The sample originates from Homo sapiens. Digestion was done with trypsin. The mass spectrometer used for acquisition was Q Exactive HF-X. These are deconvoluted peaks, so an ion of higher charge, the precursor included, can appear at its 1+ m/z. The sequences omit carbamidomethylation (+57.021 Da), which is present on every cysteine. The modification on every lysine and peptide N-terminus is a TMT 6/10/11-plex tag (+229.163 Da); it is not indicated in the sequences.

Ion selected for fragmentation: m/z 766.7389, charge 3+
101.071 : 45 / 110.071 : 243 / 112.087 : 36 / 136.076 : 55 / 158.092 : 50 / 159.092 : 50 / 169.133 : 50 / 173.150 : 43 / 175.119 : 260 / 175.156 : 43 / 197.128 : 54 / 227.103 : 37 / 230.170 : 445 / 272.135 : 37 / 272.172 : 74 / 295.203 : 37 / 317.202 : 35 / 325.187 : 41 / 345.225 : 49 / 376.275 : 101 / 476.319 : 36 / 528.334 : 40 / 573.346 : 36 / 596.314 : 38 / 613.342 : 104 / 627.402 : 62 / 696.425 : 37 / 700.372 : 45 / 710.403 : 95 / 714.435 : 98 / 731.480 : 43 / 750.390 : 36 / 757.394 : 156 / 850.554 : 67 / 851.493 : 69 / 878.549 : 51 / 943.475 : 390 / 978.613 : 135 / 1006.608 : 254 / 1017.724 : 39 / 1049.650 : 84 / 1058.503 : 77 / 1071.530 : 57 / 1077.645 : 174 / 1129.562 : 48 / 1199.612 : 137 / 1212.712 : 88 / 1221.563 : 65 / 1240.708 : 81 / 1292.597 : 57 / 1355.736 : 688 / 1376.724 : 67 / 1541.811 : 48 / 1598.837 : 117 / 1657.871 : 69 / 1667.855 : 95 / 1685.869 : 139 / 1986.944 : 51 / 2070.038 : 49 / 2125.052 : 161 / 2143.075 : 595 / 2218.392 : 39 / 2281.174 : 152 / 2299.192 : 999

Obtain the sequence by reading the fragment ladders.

The precursor m/z of 766.7389 at charge 3+ translates to a neutral mass of 2297.195 Da.

y-ion series, C-terminus onward, starting at 19.018 (water plus a proton):
y1 175.119: +156.101 = R
y? 613.342: +438.223 = a stretch that the mass alone does not identify
y? 700.372: +87.030 = S
y? 757.394: +57.022 = G
y? 943.475: +186.081 = W
y? 1058.503: +115.028 = D
y? 1221.563: +163.060 = Y
y? 1292.597: +71.034 = A
From the last y ion to the whole peptide (MH+): 1005.61 = a stretch that the mass alone does not identify

With a proton (1.007) as the starting point, the b ladder from the N-terminus reads:
b1 317.202: +316.195 = S with the terminal +229.16
b3 731.480: +414.278 = possibly G + K(+229.16)
b4 878.549: +147.069 = F
b5 1006.608: +128.059 = Q
b6 1077.645: +71.037 = A
b7 1240.708: +163.063 = Y
b8 1355.736: +115.028 = D
b9 1541.811: +186.075 = W
b10 1598.837: +57.026 = G
b11 1685.869: +87.032 = S

These singly charged ions give only part of the sequence: S[gap 414.278]FQAYDWGS[gap 438.223]R.

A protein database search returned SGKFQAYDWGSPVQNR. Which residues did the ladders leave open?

GK(tmt) weighs 414.279, for the gap of 414.278.
PVQN weighs 438.223, for the gap of 438.223.
The peptide's calculated mass is 2297.196 Da.

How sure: 0.99
Peak identities:
imm Q: 101.071
imm R-NH3: 112.087
imm Y: 136.076
y1-NH3: 158.092
imm W: 159.092
int. PV-CO: 169.133
y1: 175.119
int. PV: 197.128
whole tag: 230.170
y2-NH3: 272.135
b1: 317.202
int. PVQ: 325.187
y5-NH3: 596.314
y5: 613.342
y6: 700.372
b3: 731.480
y7: 757.394
a4: 850.554
b4: 878.549
y8: 943.475
a5: 978.613
b5: 1006.608
a6: 1049.650
y9: 1058.503
b6: 1077.645
a7: 1212.712
y10: 1221.563
b7: 1240.708
y11: 1292.597
b8: 1355.736
b9: 1541.811
b10: 1598.837
a11: 1657.871
b11-H2O: 1667.855
b11: 1685.869